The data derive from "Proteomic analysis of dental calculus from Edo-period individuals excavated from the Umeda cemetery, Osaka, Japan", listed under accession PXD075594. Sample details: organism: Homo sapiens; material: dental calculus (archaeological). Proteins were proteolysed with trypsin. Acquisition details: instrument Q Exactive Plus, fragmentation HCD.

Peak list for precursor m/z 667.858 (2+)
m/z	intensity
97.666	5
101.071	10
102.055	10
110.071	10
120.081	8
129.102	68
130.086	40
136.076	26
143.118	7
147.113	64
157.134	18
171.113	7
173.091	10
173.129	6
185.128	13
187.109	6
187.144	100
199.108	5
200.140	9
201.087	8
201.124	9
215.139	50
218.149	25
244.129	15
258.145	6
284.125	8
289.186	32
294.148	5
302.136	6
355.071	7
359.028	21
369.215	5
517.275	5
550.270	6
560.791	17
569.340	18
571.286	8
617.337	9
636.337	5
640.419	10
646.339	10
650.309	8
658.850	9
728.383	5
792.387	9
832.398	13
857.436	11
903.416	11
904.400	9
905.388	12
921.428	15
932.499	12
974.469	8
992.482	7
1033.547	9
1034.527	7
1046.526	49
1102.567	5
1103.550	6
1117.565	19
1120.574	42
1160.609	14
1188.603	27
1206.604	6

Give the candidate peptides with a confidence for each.
TLSTGLRMAN(+0.98)AAK
Probability: 0.95

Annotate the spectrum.
a2 at 187.144; y1-18 at 129.102; y1 at 147.113; b2 at 215.139; b10 at 1046.526; y11 at 1120.574; y1-17 at 130.086; y3 at 289.186; b12 at 1188.603; y2 at 218.149; b11 at 1117.565; y11^2 at 560.791; a12 at 1160.609; y9 at 932.499; p-18^2 at 658.850; y10 at 1033.547; y12^2 at 617.337; y2-18 at 200.140; y2-17 at 201.124; internal GL at 171.113; internal GL-28 at 143.118; y11-17 at 1103.550; y10^2 at 517.275; y11-18 at 1102.567

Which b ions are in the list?
b2, b10, b11 and b12.

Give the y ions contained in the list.
y1, y2, y3, y9, y10, y11 and y12.

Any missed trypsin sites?
1 (after R7).

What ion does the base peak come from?
The peak at m/z 187.144 is assigned to a2, which represents the first 2 residues (TL), charge 1+, minus CO.